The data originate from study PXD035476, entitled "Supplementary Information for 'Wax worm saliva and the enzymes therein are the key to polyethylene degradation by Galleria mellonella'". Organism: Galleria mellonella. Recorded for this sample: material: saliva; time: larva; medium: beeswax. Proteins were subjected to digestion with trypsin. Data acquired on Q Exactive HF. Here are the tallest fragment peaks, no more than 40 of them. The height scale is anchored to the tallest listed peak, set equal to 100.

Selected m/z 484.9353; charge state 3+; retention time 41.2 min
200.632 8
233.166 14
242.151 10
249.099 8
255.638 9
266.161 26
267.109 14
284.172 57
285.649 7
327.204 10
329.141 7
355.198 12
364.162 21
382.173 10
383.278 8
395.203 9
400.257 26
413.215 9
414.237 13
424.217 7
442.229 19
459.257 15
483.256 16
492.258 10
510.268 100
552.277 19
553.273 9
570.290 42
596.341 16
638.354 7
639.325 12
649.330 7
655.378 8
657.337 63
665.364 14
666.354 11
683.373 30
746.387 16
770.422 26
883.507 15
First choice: SPSGLQLLFPEHK
Conf.: highly likely
Runners-up: none found
Modifications: none; Calculated monoisotopic mass: 1451.7773 Da; Precursor mass error: +4.7 ppm; Explained intensity: 81%; Cleavages seen: 7 of 12; Protein: Uncharacterized protein LOC113510482 (LOC113510482, A0A6J1WG68); Position in protein: 18-30; Species: Galleria mellonella; Neutral mass: 1451.784 Da; Residues the ladder does not order: S1-L5, H12-K13
Peak labels:
y2 284.17
y3 413.22
y4 510.27
y4^2+ 255.64
y5 657.34
y6 770.42
y7 883.51
b5 442.23
b6 570.29
b7 683.37
y2-H2O 266.16
y3-H2O 395.20
y4-H2O 492.26
y5-H2O 639.33
b5-H2O 424.22
b6-H2O 552.28
b7-H2O 665.36
b7-NH3 666.35
a5 414.24
a7 655.38
internal LQ 242.15
internal EH-H2O 249.10
internal EH 267.11
internal PSGL 355.20
internal PEH 364.16
internal PSGLQ 483.26
internal PSGLQL 596.34